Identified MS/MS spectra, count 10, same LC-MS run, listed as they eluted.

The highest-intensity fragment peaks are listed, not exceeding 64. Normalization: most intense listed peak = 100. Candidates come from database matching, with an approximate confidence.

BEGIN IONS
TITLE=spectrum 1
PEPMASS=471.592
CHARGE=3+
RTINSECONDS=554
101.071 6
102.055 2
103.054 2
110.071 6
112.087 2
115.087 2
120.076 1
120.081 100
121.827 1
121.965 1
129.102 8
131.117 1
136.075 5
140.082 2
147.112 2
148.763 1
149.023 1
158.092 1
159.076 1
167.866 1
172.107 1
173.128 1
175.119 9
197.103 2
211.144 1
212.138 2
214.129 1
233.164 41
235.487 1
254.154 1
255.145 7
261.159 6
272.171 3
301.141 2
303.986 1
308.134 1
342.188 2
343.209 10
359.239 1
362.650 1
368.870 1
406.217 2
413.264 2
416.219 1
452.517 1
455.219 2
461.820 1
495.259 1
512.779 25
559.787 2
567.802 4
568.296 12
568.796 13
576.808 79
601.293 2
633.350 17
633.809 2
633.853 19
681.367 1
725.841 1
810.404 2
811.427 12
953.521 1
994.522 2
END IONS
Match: FLQGRPIEEAPR, secure, 99%
Modified residues: none; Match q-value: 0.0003; Organism: Methanothermobacter thermautotrophicus; Order taken from the database: G4-R5, P6-I7
Explained peaks: {"101.071": "immonium Q", "102.055": "immonium E", "112.087": "immonium R-NH3", "120.081": "immonium F", "158.092": "y1-NH3", "172.107": "y3^2+", "175.119": "y1", "211.144": "int PI", "214.129": "int GR", "233.164": "a2", "255.145": "y2-NH3", "261.159": "b2", "272.171": "y2", "342.188": "y9^3+", "343.209": "y3", "406.217": "y7^2+", "455.219": "y4-NH3", "512.779": "y9^2+", "567.802": "y10-H2O^2+", "568.296": "y10-NH3^2+", "568.796": "y10-NH3^2+ isotope", "576.808": "y10^2+", "601.293": "y5", "633.350": "y11^2+", "633.853": "y11^2+ isotope", "811.427": "y7"}

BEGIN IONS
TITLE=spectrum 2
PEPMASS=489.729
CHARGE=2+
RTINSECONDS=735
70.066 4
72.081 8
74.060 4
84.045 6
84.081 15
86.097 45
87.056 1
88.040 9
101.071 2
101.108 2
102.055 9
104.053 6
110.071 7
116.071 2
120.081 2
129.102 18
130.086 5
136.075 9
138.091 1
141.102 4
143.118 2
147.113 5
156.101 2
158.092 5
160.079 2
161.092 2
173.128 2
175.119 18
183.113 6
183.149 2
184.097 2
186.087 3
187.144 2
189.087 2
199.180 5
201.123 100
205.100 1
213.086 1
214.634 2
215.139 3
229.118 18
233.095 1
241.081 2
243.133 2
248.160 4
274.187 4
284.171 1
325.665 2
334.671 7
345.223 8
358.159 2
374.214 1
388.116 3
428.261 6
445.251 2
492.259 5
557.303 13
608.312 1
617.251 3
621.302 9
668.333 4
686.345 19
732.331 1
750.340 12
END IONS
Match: DLEEM[Oxidation]AVR, secure, 99%
Modified residues: oxidation on M5; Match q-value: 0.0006; Organism: Acetivibrio thermocellus; Order taken from the database: D1-L2
Explained peaks: {"72.081": "immonium V", "84.045": "immonium E-H2O", "86.097": "immonium L/I", "88.040": "a1", "102.055": "immonium E", "104.053": "immonium M", "158.092": "y1-NH3", "175.119": "y1", "201.123": "a2", "215.139": "int LE-CO", "229.118": "b2", "243.133": "int LE", "274.187": "y2", "345.223": "y3", "358.159": "b3", "428.261": "y4-CH4SO", "492.259": "y4", "557.303": "y5-CH4SO", "621.302": "y5", "686.345": "y6-CH4SO", "732.331": "y6-H2O", "750.340": "y6"}

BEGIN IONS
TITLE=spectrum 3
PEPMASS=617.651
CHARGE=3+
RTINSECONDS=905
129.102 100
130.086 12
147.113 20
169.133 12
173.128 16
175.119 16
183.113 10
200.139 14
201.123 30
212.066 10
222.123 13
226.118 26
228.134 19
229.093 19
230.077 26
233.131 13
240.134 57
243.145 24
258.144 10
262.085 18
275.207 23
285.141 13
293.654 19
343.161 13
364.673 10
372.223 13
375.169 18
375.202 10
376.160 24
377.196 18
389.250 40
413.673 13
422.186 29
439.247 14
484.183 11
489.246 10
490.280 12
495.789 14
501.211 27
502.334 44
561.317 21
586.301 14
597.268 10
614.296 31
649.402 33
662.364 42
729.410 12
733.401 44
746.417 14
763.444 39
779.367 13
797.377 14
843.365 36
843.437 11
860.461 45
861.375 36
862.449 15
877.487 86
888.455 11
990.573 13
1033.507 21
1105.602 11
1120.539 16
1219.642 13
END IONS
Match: EKM[Oxidation]NINDINNFLNKK, secure, 99%
Modified residues: oxidation on M3; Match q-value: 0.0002; Organism: Acetivibrio thermocellus; Order taken from the database: E1-K2, M3-I5
Explained peaks: {"129.102": "y1-H2O", "130.086": "y1-NH3", "147.113": "y1", "200.139": "int NI-CO", "228.134": "int NI", "229.093": "int NN", "230.077": "int ND", "240.134": "b2-H2O", "243.145": "int NK", "258.144": "b2", "262.085": "int M[Oxidation]N", "275.207": "y2", "343.161": "int IND", "364.673": "b6-H2O^2+", "372.223": "y3-NH3", "375.169": "int M[Oxidation]NI", "375.202": "int NFL", "376.160": "int NNF", "389.250": "y3", "422.186": "b7-H2O^2+", "439.247": "y7^2+", "489.246": "int INNF", "495.789": "y8^2+", "501.211": "b4-H2O", "502.334": "y4", "614.296": "b5-H2O", "649.402": "y5", "746.417": "y6-NH3", "763.444": "y6", "797.377": "b7-CH4SO", "843.365": "b7-H2O", "860.461": "y7-NH3", "861.375": "b7", "877.487": "y7", "990.573": "y8", "1105.602": "y9", "1219.642": "y10"}
Probable co-eluting peptide: LSGNEATAIAMR/2 at m/z 617.32, with y1 175.119, b2 201.123, y3 377.196, y4 490.280, y5 561.317, y6 662.364, y7 733.401, y8 862.449, y10 1033.507, y11 1120.539

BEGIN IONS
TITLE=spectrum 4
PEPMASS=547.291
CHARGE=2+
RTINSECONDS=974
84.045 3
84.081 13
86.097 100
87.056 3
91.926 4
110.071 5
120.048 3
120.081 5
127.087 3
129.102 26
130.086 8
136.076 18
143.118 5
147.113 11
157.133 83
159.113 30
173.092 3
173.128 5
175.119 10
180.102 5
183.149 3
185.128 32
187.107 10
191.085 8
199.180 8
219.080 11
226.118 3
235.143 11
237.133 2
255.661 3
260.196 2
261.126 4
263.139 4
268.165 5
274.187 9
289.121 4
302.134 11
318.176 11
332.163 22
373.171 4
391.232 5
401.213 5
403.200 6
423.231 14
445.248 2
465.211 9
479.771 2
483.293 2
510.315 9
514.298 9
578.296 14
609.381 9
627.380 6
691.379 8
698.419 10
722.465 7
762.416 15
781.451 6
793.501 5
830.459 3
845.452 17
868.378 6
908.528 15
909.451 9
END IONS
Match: AIM[Oxidation]ALLM[Oxidation]GNK, secure, 99%
Modified residues: oxidation on M3 and oxidation on M7; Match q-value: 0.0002; Organism: Acetivibrio thermocellus; Order taken from the database: A1-I2, G8-N9
Explained peaks: {"84.081": "immonium K-NH3", "86.097": "immonium L/I", "87.056": "immonium N", "129.102": "y1-H2O", "130.086": "y1-NH3", "147.113": "y1", "157.133": "a2", "185.128": "b2", "191.085": "int M[Oxidation]A-CO", "219.080": "int M[Oxidation]A", "261.126": "int IM[Oxidation]", "268.165": "b3-CH4SO", "318.176": "y3", "332.163": "b3", "401.213": "y4-CH4SO", "403.200": "b4", "445.248": "int IM[Oxidation]AL", "465.211": "y4", "514.298": "y5-CH4SO", "578.296": "y5", "627.380": "y6-CH4SO", "691.379": "y6", "698.419": "y7-CH4SO", "762.416": "y7", "845.452": "y8-CH4SO", "909.451": "y8"}

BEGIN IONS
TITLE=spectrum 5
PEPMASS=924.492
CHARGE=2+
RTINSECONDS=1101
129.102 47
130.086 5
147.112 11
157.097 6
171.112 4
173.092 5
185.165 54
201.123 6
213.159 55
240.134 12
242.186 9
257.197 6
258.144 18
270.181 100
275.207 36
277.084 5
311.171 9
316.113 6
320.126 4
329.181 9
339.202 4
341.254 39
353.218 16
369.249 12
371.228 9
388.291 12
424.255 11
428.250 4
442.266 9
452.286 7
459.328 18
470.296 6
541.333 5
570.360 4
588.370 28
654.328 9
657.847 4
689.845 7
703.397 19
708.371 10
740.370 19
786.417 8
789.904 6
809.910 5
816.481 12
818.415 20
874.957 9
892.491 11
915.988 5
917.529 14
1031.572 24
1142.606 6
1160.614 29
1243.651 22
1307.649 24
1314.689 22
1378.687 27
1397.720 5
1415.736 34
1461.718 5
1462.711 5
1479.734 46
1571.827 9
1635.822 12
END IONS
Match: VLGVTAM[Oxidation]ENTLDEAIKK, secure, 99%
Modified residues: oxidation on M7; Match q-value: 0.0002; Organism: Acetivibrio thermocellus; Order taken from the database: none
Explained peaks: {"129.102": "y1-H2O", "130.086": "y1-NH3", "147.112": "y1", "157.097": "int GV", "171.112": "int LG", "173.092": "int TA", "185.165": "a2", "201.123": "int VT", "213.159": "b2", "240.134": "int GVT-H2O", "242.186": "a3", "257.197": "y2-H2O", "258.144": "int GVT", "270.181": "b3", "275.207": "y2", "277.084": "int M[Oxidation]E", "311.171": "int NTL-H2O", "316.113": "int DEA", "320.126": "int TAM[Oxidation]", "329.181": "int NTL", "341.254": "a4", "369.249": "b4", "371.228": "int LGVT", "388.291": "y3", "442.266": "int EAIK", "452.286": "b5-H2O", "459.328": "y4", "470.296": "b5", "541.333": "b6", "570.360": "y5-H2O", "588.370": "y5", "654.328": "y11^2+", "657.847": "y12-CH4SO^2+", "689.845": "y12^2+", "703.397": "y6", "708.371": "y13-CH4SO^2+", "740.370": "y13^2+", "786.417": "y15-CH4SO^2+", "789.904": "y14^2+", "816.481": "y7", "818.415": "y15^2+", "874.957": "y16^2+", "892.491": "parent-CH4SO^2+", "917.529": "y8", "1031.572": "y9", "1142.606": "y10-H2O", "1160.614": "y10", "1243.651": "y11-CH4SO", "1307.649": "y11", "1314.689": "y12-CH4SO", "1378.687": "y12", "1415.736": "y13-CH4SO", "1461.718": "y13-H2O", "1462.711": "y13-NH3", "1479.734": "y13", "1571.827": "y15-CH4SO", "1635.822": "y15"}

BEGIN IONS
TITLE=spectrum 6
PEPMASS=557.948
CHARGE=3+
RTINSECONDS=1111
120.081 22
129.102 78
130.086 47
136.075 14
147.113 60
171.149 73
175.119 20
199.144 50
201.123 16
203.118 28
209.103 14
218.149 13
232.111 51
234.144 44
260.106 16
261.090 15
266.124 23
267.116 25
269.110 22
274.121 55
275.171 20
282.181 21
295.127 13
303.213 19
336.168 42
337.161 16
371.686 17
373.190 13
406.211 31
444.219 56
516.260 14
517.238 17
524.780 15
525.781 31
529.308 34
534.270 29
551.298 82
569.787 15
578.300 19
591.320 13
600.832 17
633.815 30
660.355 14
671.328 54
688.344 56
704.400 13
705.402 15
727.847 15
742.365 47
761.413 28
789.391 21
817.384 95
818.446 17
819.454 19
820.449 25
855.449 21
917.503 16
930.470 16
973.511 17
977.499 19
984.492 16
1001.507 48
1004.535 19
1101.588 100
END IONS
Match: VC[Carbamidomethyl]KATGAEAIDFAYR, probable, 85%
Modified residues: carbamidomethylation on C2; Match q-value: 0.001; Organism: Methanothermobacter thermautotrophicus; Order taken from the database: V1-C2, K3-A7, A9-I10, D11-Y14
Explained peaks: {"120.081": "immonium F", "136.075": "immonium Y", "175.119": "y1", "232.111": "a2", "260.106": "b2", "633.815": "y12-H2O^2+", "688.344": "b7", "789.391": "a8", "817.384": "b8", "855.449": "y7", "973.511": "a10", "984.492": "y8", "1001.507": "b10"}

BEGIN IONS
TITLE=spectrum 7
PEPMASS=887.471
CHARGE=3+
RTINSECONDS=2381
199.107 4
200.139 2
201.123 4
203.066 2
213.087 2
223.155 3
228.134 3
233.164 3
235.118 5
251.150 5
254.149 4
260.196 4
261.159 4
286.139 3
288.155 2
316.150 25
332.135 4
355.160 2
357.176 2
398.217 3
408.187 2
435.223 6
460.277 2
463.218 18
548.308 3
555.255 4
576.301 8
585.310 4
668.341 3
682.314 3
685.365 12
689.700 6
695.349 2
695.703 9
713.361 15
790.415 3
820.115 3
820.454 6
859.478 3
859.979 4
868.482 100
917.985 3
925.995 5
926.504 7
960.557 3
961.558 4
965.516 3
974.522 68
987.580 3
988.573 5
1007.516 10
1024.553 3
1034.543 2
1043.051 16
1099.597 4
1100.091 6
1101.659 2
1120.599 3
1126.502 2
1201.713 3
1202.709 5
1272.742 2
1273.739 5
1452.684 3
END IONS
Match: SDLFLHPDPSTLSILPWRPQQGR, probable, 90%
Modified residues: none; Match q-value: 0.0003; Organism: Acetivibrio thermocellus; Order taken from the database: S1-D2, P9-R18, P19-R23
Explained peaks: {"201.123": "int LS", "203.066": "b2", "213.087": "int PD", "223.155": "int LH-CO", "233.164": "int LF-CO", "235.118": "int HP", "251.150": "int LH", "261.159": "int LF", "286.139": "int PST", "288.155": "a3", "316.150": "b3", "398.217": "int FLH", "435.223": "a4", "463.218": "b4", "548.308": "a5", "576.301": "b5", "585.310": "y5", "685.365": "a6", "695.349": "b6-H2O", "713.361": "b6", "820.115": "y21^3+", "820.454": "y21^3+ isotope", "859.478": "y15-H2O^2+", "859.979": "y15-H2O^2+ isotope", "868.482": "y15^2+", "925.995": "y16^2+", "926.504": "y16^2+ isotope", "965.516": "y17-H2O^2+", "974.522": "y17^2+", "1007.516": "y8-NH3", "1034.543": "y18-NH3^2+", "1043.051": "y18^2+", "1099.597": "y19^2+", "1100.091": "y19^2+ isotope", "1120.599": "y9-NH3"}

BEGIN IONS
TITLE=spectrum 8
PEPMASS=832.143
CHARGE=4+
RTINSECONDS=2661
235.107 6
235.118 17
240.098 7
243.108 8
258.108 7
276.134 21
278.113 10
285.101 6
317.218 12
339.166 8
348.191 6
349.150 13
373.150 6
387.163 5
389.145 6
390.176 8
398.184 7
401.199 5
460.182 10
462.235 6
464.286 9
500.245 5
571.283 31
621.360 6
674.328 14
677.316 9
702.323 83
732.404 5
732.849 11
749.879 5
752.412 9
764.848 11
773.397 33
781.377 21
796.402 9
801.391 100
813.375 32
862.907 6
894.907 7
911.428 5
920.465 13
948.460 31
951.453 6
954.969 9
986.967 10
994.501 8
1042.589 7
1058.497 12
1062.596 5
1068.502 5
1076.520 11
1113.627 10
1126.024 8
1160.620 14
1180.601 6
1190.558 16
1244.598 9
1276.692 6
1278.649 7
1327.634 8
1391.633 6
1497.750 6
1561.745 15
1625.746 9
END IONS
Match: DRDIAMVFQNYALYPHM[Oxidation]SVFDNM[Oxidation]AFGLK, secure, 99%
Modified residues: oxidation on M17 and oxidation on M23; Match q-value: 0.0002; Organism: Acetivibrio thermocellus; Order taken from the database: D1-D3, S18-V19, N22-A24, G26-K28
Explained peaks: {"235.107": "int YA", "235.118": "int PH", "243.108": "int QN", "276.134": "int FQ", "278.113": "int NY", "285.101": "int HM[Oxidation]", "317.218": "y3", "348.191": "int YAL", "349.150": "int NYA", "387.163": "b3", "390.176": "int FQN", "398.184": "int YPH", "401.199": "b7^2+", "462.235": "int NYAL", "464.286": "y4", "500.245": "b4", "571.283": "b5", "674.328": "a6", "677.316": "b11^2+", "702.323": "b6", "732.404": "y7-CH4SO", "732.849": "y13-CH4SO^2+", "764.848": "y13^2+", "773.397": "a7", "781.377": "y14-CH4SO^2+", "796.402": "y7", "801.391": "b7", "813.375": "y14^2+", "862.907": "y15-CH4SO^2+", "894.907": "y15^2+", "911.428": "y8", "920.465": "a8", "948.460": "b8", "951.453": "y16^2+", "954.969": "y17-CH4SO^2+", "986.967": "y17^2+", "994.501": "y9-CH4SO", "1058.497": "y9", "1068.502": "y18^2+", "1076.520": "b9", "1126.024": "b19-NH3^2+", "1180.601": "y11-CH4SO", "1190.558": "b10", "1244.598": "y11", "1327.634": "y12-CH4SO", "1391.633": "y12", "1561.745": "y14-CH4SO", "1625.746": "y14"}

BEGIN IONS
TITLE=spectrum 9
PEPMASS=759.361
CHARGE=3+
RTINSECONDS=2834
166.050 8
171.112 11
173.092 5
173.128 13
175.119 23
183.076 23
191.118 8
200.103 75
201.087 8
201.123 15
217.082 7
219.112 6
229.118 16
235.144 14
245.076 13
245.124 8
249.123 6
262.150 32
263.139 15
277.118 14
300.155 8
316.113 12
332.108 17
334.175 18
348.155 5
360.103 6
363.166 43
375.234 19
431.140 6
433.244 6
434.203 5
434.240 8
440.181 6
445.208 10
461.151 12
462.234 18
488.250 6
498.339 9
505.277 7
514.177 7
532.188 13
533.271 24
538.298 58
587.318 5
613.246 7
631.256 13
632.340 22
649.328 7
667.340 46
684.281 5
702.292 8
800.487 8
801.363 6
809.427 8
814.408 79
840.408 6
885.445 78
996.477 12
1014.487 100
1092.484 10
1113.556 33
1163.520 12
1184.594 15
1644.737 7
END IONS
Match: AQYVAVTDDEAVEAFEYLSR, secure, 99%
Modified residues: none; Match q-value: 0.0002; Organism: Acetivibrio thermocellus; Order taken from the database: A1-Q2, T7-E10
Explained peaks: {"171.112": "int VA", "173.092": "int EA-CO", "173.128": "int VT-CO", "175.119": "y1", "183.076": "b2-NH3", "191.118": "int AF-CO", "200.103": "b2", "201.087": "int EA", "201.123": "int VT", "217.082": "int TD", "219.112": "int AF", "229.118": "int VE", "235.144": "int YV-CO", "245.076": "int DE", "245.124": "y2-NH3", "249.123": "int FE-CO", "262.150": "y2", "263.139": "int YV", "277.118": "int FE", "300.155": "int EAV", "316.113": "int DEA", "332.108": "int TDD", "334.175": "y5^2+", "348.155": "int EAF", "360.103": "int DDE", "363.166": "b3", "375.234": "y3", "431.140": "int DDEA", "433.244": "int YVAV", "434.240": "a4", "440.181": "int FEY", "445.208": "b4-NH3", "461.151": "int TDDE", "462.234": "b4", "505.277": "a5", "533.271": "b5", "538.298": "y4", "632.340": "b6", "649.328": "y5-H2O", "667.340": "y5", "814.408": "y6", "885.445": "y7", "996.477": "y8-H2O", "1014.487": "y8", "1092.484": "b10", "1113.556": "y9", "1163.520": "b11", "1184.594": "y10", "1644.737": "y14"}

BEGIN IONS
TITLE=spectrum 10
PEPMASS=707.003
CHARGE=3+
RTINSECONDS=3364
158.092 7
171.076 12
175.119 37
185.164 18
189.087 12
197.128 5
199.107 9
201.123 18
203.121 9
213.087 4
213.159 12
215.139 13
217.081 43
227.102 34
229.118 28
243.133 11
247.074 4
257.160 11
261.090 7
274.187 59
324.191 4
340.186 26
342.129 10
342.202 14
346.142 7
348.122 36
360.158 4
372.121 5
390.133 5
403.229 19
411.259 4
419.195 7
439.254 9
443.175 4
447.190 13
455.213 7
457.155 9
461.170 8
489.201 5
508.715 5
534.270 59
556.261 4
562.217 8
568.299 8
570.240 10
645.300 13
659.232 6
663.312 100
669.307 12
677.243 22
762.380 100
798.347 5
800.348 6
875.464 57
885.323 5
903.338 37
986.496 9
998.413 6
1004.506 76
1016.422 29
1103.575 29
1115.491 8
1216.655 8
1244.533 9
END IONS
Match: TDMVDDPELVELVEMEVR, secure, 99%
Modified residues: none; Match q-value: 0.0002; Organism: Coprothermobacter proteolyticus; Order taken from the database: T1-D2, P7-E8
Explained peaks: {"158.092": "y1-NH3", "175.119": "y1", "185.164": "int LV-CO", "189.087": "a2", "199.107": "int PE-CO", "201.123": "int VE-CO", "213.087": "int DP", "213.159": "int LV", "215.139": "int EL-CO", "217.081": "b2", "227.102": "int PE", "229.118": "int VE", "243.133": "int EL", "247.074": "int DM", "257.160": "y2-NH3", "261.090": "int EM", "274.187": "y2", "324.191": "int ELV-H2O", "340.186": "int PEL", "342.129": "int DPE", "342.202": "int ELV", "346.142": "int DMV", "348.122": "b3", "360.158": "int VEM", "372.121": "int EME-H2O", "390.133": "int EME", "403.229": "y3", "419.195": "a4", "439.254": "int PELV", "447.190": "b4", "455.213": "int DPEL", "457.155": "int DDPE", "461.170": "int DMVD", "489.201": "int VEME", "534.270": "y4", "562.217": "b5", "568.299": "int PELVE", "645.300": "y5-H2O", "659.232": "b6-H2O", "663.312": "y5", "677.243": "b6", "762.380": "y6", "875.464": "y7", "885.323": "b8-H2O", "903.338": "b8", "986.496": "y8-H2O", "998.413": "b9-H2O", "1004.506": "y8", "1016.422": "b9", "1103.575": "y9", "1115.491": "b10", "1216.655": "y10", "1244.533": "b11"}

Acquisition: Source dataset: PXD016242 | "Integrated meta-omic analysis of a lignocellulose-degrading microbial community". Cleaved with trypsin. Acquired on Q Exactive with HCD.